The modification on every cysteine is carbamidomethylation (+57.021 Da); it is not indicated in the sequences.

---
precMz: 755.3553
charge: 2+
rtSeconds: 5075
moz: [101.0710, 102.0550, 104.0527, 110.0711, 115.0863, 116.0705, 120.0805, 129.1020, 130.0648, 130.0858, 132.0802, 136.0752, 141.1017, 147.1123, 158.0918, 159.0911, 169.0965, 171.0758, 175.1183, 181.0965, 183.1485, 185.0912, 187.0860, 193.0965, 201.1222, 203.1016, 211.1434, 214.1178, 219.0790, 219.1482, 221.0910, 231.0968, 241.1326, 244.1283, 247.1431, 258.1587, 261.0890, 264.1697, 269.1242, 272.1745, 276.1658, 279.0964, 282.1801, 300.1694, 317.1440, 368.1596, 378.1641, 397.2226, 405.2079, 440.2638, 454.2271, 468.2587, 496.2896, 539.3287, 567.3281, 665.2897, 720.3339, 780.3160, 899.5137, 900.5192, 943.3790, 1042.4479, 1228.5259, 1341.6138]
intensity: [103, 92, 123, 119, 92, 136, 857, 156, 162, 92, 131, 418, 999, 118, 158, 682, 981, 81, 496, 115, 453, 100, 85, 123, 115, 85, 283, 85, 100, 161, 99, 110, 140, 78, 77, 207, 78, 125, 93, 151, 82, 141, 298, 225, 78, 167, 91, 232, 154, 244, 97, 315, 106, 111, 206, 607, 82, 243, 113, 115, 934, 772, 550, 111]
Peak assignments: 175.12 y1 +R; 405.21 y3 +TE; 665.29 y5 +ME; 780.32 y6 +D; 943.38 y7 +Y; 1042.45 y8 +V; 1228.53 y9 +W; 1341.61 y10 +L; 169.10 b2 +AP; 282.18 b3 +L; 468.26 b4 +W; 567.33 b5 +V; 158.09 y1-NH3; 264.17 b3-H2O; 141.10 a2; 440.26 a4; 539.33 a5; 183.15 int PL-CO; 203.10 int ET-CO; 211.14 int PL; 231.10 int ET; 261.09 int ME; 272.17 int LW-CO; 279.10 int YD; 300.17 int LW; 378.16 int VYD; 397.22 int PLW; 496.29 int PLWV; 102.06 E immonium; 104.05 M immonium; 136.08 Y immonium; 159.09 W immonium
Best candidate: APLWVYDMETER 99%
Chemical formula: C68H100N16O21S; Intensity explained: 71%; Bond coverage: 8 of 11; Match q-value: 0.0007; Species: Brugia malayi

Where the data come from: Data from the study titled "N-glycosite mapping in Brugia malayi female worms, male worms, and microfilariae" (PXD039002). Organism(s): Brugia malayi. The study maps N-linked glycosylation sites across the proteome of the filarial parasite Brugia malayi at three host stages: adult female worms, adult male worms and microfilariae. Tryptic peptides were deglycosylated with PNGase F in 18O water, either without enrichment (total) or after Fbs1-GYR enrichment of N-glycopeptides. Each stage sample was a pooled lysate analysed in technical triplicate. The sample: material: microfilariae; time: microfilariae; treatment: PNGase F deglycosylation in 18O water; extract: total tryptic peptides (no enrichment). Proteolysis: trypsin. Fragmentation: HCD; instrument: Q Exactive.